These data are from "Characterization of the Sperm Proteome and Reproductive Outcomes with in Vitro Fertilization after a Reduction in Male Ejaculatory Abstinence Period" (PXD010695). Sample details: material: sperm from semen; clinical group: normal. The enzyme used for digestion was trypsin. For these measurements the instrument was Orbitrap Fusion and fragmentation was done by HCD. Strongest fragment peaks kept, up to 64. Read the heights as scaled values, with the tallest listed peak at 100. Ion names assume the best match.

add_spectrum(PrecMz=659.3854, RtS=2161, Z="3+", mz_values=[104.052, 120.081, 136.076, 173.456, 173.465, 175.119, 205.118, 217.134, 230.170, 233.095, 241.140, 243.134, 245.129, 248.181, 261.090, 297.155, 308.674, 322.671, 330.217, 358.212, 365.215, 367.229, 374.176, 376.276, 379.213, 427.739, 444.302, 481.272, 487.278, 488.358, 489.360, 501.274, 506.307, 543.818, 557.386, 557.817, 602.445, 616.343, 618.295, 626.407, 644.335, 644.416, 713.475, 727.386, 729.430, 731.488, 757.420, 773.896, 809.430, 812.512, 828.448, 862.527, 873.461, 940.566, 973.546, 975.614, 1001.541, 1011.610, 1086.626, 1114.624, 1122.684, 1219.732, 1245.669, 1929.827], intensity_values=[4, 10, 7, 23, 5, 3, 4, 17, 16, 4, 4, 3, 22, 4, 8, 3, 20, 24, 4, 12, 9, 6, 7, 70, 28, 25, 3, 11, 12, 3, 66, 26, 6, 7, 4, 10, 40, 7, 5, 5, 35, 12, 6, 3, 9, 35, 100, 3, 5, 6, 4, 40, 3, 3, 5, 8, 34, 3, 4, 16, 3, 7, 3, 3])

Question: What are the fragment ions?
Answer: 104.052 immonium M, 120.081 immonium F, 136.076 immonium Y, 217.134 internal-PF-28, 230.170 cleaved tag, 233.095 internal-ME-28, 241.140 b2(2+), 243.134 internal-EL, 245.129 internal-PF, 261.090 internal-ME, 322.671 b3(2+), 358.212 internal-LPF, 367.229 b1, 374.176 internal-IME, 376.276 y1, 379.213 b4(2+), 427.739 b5(2+), 481.272 b2, 489.360 y2, 501.274 b6(2+), 557.817 b7(2+), 602.445 y3, 616.343 a3, 618.295 internal-PFIME, 644.335 b3, 713.475 y4-18, 729.430 a4, 731.488 y4, 757.420 b4, 862.527 y5, 973.546 a6, 975.614 y6, 1001.541 b6, 1086.626 a7, 1114.624 b7, 1122.684 y7, 1219.732 y8, 1245.669 b8

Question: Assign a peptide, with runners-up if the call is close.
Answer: (+229.16)-HNYLPFIMELLK(+229.16)
Estimated probability: 99%

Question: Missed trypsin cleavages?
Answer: Zero missed sites.

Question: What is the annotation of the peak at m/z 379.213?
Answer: The identity of the m/z 379.213 peak is b4(2+): the first 4 residues (HNYL), charge 2+.

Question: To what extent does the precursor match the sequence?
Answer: The deviation from the calculated m/z of 659.3863 is -1.4 ppm.

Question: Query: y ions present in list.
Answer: y1, y2, y3, y4, y5, y6, y7 and y8.